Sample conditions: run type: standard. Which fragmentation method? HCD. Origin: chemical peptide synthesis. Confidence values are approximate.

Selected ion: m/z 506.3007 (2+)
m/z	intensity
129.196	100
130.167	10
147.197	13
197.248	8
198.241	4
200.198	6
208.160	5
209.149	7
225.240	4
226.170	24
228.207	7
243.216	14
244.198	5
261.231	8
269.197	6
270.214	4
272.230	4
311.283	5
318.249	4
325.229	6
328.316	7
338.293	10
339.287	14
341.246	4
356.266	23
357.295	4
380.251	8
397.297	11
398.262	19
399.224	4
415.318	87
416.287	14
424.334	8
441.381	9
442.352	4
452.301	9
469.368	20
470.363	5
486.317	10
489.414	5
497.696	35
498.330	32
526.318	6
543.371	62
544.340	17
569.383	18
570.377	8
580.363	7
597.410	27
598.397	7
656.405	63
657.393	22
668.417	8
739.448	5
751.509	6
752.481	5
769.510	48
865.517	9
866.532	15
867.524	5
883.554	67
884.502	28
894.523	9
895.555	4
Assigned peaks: no assignments
ID: KNILGAPGNK
Confidence in the match: about even
Observed mass: 1010.587 Da